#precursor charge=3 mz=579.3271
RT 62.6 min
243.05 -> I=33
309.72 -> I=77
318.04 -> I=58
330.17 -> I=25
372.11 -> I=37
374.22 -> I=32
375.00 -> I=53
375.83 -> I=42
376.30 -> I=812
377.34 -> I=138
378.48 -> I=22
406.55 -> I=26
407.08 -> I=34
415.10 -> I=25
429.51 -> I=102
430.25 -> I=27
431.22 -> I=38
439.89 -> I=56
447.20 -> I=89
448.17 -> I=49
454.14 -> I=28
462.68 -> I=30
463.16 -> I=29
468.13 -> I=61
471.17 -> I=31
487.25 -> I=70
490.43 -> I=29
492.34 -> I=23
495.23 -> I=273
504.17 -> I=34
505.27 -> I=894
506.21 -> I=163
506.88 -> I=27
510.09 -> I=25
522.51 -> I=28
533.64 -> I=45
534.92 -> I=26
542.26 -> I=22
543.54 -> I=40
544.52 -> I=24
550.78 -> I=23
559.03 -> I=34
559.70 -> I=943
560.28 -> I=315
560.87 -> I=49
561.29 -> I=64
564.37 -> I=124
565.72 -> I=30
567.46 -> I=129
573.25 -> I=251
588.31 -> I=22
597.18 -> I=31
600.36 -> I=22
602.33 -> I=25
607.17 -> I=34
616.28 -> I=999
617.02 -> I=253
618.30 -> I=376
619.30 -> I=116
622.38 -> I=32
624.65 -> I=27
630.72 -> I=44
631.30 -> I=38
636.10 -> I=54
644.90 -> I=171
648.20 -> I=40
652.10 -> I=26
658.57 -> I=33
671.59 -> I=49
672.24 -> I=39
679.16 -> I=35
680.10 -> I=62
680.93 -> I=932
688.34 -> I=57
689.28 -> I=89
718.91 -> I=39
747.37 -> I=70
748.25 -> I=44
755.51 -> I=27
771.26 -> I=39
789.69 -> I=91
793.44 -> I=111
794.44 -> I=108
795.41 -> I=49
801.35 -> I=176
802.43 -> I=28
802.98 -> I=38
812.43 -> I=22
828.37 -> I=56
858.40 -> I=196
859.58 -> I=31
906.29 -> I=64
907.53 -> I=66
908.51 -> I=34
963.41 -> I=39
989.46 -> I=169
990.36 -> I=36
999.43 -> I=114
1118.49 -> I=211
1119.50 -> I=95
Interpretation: [+229.1629]-ISEEIGMELEK[+229.1629], confident, 99%
Formula: C70[13C]8H132N14[15N]2O25S
Monoisotopic mass: 1734.9479 Da
Precursor mass error: +6.6 ppm
Bonds covered: 8 of 10
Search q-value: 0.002
Source protein: Chaperonin GroEL (groEL, P0A6F7)
Protein positions: 301-311
Measured neutral mass: 1734.959 Da
Termini: one end was not made by the enzyme
Residues whose order the peaks leave open: I1-S2
Assigned peaks: 376.30 is y1, 505.27 is y2, 618.30 is y3, 747.37 is y4, 430.25 is b2, 688.34 is b4, 801.35 is b5, 858.40 is b6, 429.51 is b6(2+), 989.46 is b7, 495.23 is b7(2+), 1118.49 is b8, 559.70 is b8(2+), 616.28 is b9(2+), 680.93 is b10(2+), 487.25 is y2-H2O, 600.36 is y3-H2O, 644.90 is y9-H2O(2+), 573.25 is p-H2O(3+), 377.34 is y1 13C, 506.21 is y2 13C, 619.30 is y3 13C, 802.43 is b5 13C, 859.58 is b6 13C, 990.36 is b7 13C, 1119.50 is b8 13C

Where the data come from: The sample is from Escherichia coli. Digested with trypsin. Instrument and fragmentation method: Orbitrap Fusion, CID. Expect fragment mass errors of up to 0.5 m/z.